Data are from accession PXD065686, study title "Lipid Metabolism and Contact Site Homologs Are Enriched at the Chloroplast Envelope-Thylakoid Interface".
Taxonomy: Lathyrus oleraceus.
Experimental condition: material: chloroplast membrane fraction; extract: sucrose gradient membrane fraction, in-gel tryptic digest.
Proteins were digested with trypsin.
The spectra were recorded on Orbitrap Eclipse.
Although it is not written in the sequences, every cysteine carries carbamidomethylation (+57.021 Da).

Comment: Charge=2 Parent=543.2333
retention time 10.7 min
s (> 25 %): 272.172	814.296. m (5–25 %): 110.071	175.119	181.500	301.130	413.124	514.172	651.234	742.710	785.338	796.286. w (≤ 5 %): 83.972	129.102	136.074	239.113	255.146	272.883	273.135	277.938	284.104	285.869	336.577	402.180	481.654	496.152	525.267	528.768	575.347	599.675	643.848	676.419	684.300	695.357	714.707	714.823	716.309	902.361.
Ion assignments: y1 +R 175.119 | y2 +P 272.172 | y5 +HCD 684.300 | y6 +T 785.338 | b2 +YH 301.130 | b3 +T 402.180 | b6 +HCD 814.296 | y2-NH3 255.146 | b6-H2O 796.286 | a2 273.135 | HT internal 239.113 | HCD internal 413.124 | THCD internal 514.172 | immonium H 110.071 | immonium Y 136.074
Peptide call: YHTHCDPR (confident)
Monoisotopic mass: 1084.4509 Da
Error: +1.1 ppm
Intensity explained: 72%
Backbone bonds with an ion: 4 of 7
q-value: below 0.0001
Order not fixed by the main ion series: Y1-H2, H4-D6